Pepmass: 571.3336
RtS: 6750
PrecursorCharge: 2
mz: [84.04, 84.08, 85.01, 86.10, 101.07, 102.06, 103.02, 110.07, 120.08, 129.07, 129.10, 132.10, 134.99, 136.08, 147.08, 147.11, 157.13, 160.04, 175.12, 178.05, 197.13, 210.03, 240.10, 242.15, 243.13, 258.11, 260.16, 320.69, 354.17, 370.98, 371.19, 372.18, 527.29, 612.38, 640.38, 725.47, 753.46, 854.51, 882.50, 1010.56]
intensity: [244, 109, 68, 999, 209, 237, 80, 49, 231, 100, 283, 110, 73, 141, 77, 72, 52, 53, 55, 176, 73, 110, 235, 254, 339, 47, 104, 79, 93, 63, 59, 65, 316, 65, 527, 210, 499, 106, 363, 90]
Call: RIQEIIEQL
How sure: firm, 99%
Modifications: none; Chemical formula: C50H88N14O16; Theoretical neutral mass: 1140.6503 Da; Precursor error: +2.1 ppm; Share of listed intensity explained: 72%; Cleavages seen: 5 of 8; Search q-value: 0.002; Protein: 60 kDa heat shock protein, mitochondrial (HSPD1, P10809); Protein positions: 370-378; Taxon: Homo sapiens; Measured neutral mass: 1140.653 Da; Peptide ends: one end was not made by the enzyme; Residues the ladder does not order: R1-E4
Peak assignments: 84.04 = imm(E-H2O); 86.10 = imm(L/I); 101.07 = imm(Q); 102.06 = imm(E); 132.10 = y1; 240.10 = int(QE-H2O); 242.15 = y2-H2O; 243.13 = y2-NH3; 258.11 = int(QE); 260.16 = y2; 320.69 = b5++; 371.19 = y3-H2O; 372.18 = y3-NH3; 527.29 = b4; 612.38 = a5; 640.38 = b5; 725.47 = a6; 753.46 = b6; 854.51 = a7; 882.50 = b7; 1010.56 = b8

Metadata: Species listed for the study: Homo sapiens and Mus musculus. Protein digestion was performed with trypsin. The spectra were recorded on Q Exactive.